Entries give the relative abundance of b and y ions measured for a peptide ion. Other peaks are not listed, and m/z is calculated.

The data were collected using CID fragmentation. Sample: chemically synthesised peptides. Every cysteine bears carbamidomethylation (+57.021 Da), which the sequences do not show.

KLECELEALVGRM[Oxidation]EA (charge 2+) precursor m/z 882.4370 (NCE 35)
366.1329=0.030 y3,
371.2289=0.090 b3,
496.2475=0.020 y9^2,
522.2341=0.090 y4,
531.2595=0.060 b4,
543.7786=0.020 b9^2,
579.2555=0.950 y5,
593.3128=0.010 b10^2,
617.3108=0.020 y11^2,
660.3021=0.130 b5,
678.3239=0.560 y6,
697.3262=0.030 y12^2,
699.8741=0.180 b12^2,
761.8474=0.020 y13^2,
773.3862=0.450 b6,
791.4080=0.370 y7,
818.3895=0.090 y14^2,
837.9131=1.000 b14^2,
862.4451=0.560 y8,
902.4288=0.300 b7,
973.4659=0.280 b8,
991.4877=0.380 y9,
1086.5499=0.410 b9,
1104.5718=0.250 y10,
1185.6184=0.870 b10,
1233.6144=0.090 y11,
1242.6399=0.080 b11,
1393.6450=0.170 y12,
1398.7410=0.100 b12,
1522.6876=0.140 y13,
1635.7717=0.070 y14

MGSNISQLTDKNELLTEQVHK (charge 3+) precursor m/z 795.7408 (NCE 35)
276.1013=0.020 b3,
284.1717=0.030 y2,
371.1981=0.020 y6^2,
383.2401=0.020 y3,
390.1442=0.020 b4,
427.7402=0.030 y7^2,
484.2822=0.050 y8^2,
503.2282=0.080 b5,
511.2987=0.050 y4,
548.8035=0.030 y9^2,
588.2899=0.040 b11^2,
590.2603=0.030 b6,
605.8250=0.030 y10^2,
640.3413=0.110 y5,
645.3113=0.040 b12^2,
669.8724=0.250 y11^2,
709.8326=0.110 b13^2,
718.3188=0.060 b7,
727.3859=0.140 y12^2,
741.3890=0.570 y6,
766.3747=0.190 b14^2,
777.9097=0.350 y13^2,
822.9167=0.050 b15^2,
831.4029=0.040 b8,
834.4518=0.180 y14^2,
854.4730=0.450 y7,
873.4406=0.030 b16^2,
898.4811=0.100 y15^2,
932.4506=0.100 b9,
937.9619=0.020 b17^2,
941.9971=1.000 y16^2,
967.5571=0.210 y8,
998.5391=0.190 y17^2,
1001.9911=0.020 b18^2,
1047.4775=0.140 b10,
1051.5254=0.070 b19^2,
1055.5605=0.150 y18^2,
1096.5997=0.050 y9,
1099.0765=0.120 y19^2,
1120.0548=0.350 b20^2,
1127.5873=0.270 y20^2,
1175.5725=0.030 b11,
1210.6426=0.020 y10,
1289.6155=0.010 b12,
1338.7375=0.020 y11,
1418.6580=0.040 b13,
1531.7421=0.010 b14

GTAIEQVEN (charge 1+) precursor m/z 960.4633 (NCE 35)
343.1976=0.010 b4,
472.2402=0.020 b5,
489.2303=0.050 y4,
600.2988=0.120 b6,
618.2729=0.110 y5,
699.3672=0.650 b7,
731.3570=0.090 y6,
802.3941=0.190 y7,
828.4098=1.000 b8,
903.4418=0.020 y8

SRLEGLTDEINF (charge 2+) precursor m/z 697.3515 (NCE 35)
244.1404=0.034 b2,
280.1292=0.202 y2,
328.6899=0.011 b6^2,
357.2245=0.045 b3,
393.2133=0.056 y3,
436.7273=0.011 b8^2,
486.2671=0.157 b4,
501.2485=0.292 b9^2,
522.2559=0.045 y4,
543.2885=0.112 b5,
557.7906=0.202 b10^2,
614.8120=1.000 b11^2,
637.2828=0.079 y5,
653.8355=0.022 y11^2,
656.3726=0.337 b6,
738.3304=0.124 y6,
757.4203=0.135 b7,
851.4146=0.011 y7,
872.4472=0.101 b8,
908.4360=0.045 y8,
1001.4898=0.202 b9,
1037.4786=0.022 y9,
1114.5739=0.607 b10,
1150.5626=0.022 y10,
1228.6168=0.045 b11

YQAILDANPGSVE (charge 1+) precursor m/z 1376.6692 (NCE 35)
476.2504=0.030 b4,
488.2351=0.260 y5,
589.3344=0.030 b5,
602.2780=0.140 y6,
673.3151=0.030 y7,
704.3614=0.040 b6,
775.3985=0.110 b7,
788.3421=0.050 y8,
889.4414=0.500 b8,
901.4261=0.100 y9,
986.4942=0.060 b9,
1014.5102=0.070 y10,
1043.5156=0.120 b10,
1085.5474=0.080 y11,
1130.5476=0.240 b11,
1213.6060=0.040 y12,
1229.6161=1.000 b12

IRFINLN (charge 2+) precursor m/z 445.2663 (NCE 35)
133.0608=0.180 y1,
246.1448=0.170 y2,
270.1924=0.160 b2,
360.1878=0.230 y3,
379.2396=0.150 b6^2,
388.7243=0.020 y6^2,
417.2609=0.070 b3,
473.2718=0.010 y4,
530.3449=0.360 b4,
620.3402=0.160 y5,
644.3879=0.270 b5,
757.4719=1.000 b6

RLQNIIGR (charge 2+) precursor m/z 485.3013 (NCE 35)
175.1190=0.855 y1,
229.6579=0.010 y4^2,
232.1404=0.165 y2,
256.6506=0.021 b4^2,
270.1924=0.165 b2,
286.6794=0.144 y5^2,
313.1927=0.155 b5^2,
345.2245=0.196 y3,
350.7086=0.155 y6^2,
369.7347=0.062 b6^2,
398.2510=0.340 b3,
407.2507=0.072 y7^2,
458.3085=0.320 y4,
512.2939=0.495 b4,
572.3515=0.361 y5,
625.3780=0.948 b5,
700.4100=0.505 y6,
738.4621=0.979 b6,
795.4835=0.835 b7,
813.4941=1.000 y7

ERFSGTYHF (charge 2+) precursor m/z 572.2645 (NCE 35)
286.1510=0.020 b2,
303.1452=0.180 y2,
433.2194=0.010 b3,
489.7250=1.000 b8^2,
507.7432=0.340 y8^2,
520.2514=0.020 b4,
624.2776=0.020 y5,
678.3206=0.060 b6,
711.3097=0.020 y6,
841.3839=0.680 b7,
858.3781=0.040 y7,
978.4428=0.030 b8

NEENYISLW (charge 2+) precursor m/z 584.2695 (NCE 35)
205.0972=0.470 y1,
244.0928=0.020 b2,
318.1812=0.100 y2,
373.1354=0.030 b3,
405.2133=0.650 y3,
487.1783=0.070 b4,
518.2973=0.260 y4,
650.2416=0.300 b5,
681.3607=0.030 y5,
763.3257=1.000 b6,
795.4036=0.030 y6,
850.3577=0.110 b7,
924.4462=0.030 y7,
963.4418=0.650 b8,
1053.4888=0.010 y8

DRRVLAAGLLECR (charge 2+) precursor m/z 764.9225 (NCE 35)
272.1353=0.020 b2,
335.1496=0.060 y2,
374.1945=0.010 y6^2,
533.3300=0.020 b10^2,
551.3079=0.010 y10^2,
577.2762=0.020 y4,
597.8513=0.030 b11^2,
629.3585=0.080 y11^2,
640.3889=0.040 b5,
677.8666=0.220 b12^2,
690.3604=0.040 y5,
707.4090=1.000 y12^2,
747.3818=0.840 y6,
782.4631=0.020 b7,
818.4189=0.020 y7,
839.4846=0.010 b8,
889.4560=0.020 y8,
952.5687=0.010 b9,
1002.5401=0.020 y9,
1101.6085=0.020 y10,
1194.6953=0.050 b11,
1257.7096=0.020 y11,
1354.7260=0.040 b12